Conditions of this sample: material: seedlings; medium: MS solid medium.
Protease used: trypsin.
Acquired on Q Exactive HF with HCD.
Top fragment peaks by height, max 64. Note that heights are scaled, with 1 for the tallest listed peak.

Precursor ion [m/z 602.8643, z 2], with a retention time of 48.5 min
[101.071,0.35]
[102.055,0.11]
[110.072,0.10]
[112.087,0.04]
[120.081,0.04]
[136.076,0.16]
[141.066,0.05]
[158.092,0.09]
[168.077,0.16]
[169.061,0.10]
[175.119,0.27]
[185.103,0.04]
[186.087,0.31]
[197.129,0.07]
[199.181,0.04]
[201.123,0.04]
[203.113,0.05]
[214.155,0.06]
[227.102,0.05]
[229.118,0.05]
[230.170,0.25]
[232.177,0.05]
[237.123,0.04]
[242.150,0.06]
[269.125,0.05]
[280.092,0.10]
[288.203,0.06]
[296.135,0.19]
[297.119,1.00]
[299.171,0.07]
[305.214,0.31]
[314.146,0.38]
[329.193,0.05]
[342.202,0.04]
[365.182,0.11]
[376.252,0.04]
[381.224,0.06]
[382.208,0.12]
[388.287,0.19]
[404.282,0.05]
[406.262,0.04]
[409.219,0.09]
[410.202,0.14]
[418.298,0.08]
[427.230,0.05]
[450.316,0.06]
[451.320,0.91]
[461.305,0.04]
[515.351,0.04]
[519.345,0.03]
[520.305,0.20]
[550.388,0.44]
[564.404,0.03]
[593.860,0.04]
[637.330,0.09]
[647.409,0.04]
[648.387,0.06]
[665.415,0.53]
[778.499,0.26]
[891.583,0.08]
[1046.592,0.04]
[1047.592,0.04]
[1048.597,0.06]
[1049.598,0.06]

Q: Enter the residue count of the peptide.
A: Residue count: 8.

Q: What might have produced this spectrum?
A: QGQLLDVK[TMTpro]
Certainty: 99%

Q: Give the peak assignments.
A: {"y1": 451.320, "y2": 550.388, "y3": 665.415, "y4": 778.499, "y5": 891.583, "b2": 186.087, "b3": 314.146, "b4": 427.230, "y3-H2O": 647.409, "y3-NH3": 648.387, "b2-H2O": 168.077, "b2-NH3": 169.061, "b3-H2O": 296.135, "b3-NH3": 297.119, "b4-H2O": 409.219, "b4-NH3": 410.202, "b6-H2O": 637.330, "a1": 101.071, "a2": 158.092, "precursor-H2O^2": 593.860, "internal LD-CO": 201.123, "internal QL-CO": 214.155, "internal LD": 229.118, "internal QL": 242.150, "internal GQL": 299.171, "internal LLD": 342.202, "tag ion": 305.214}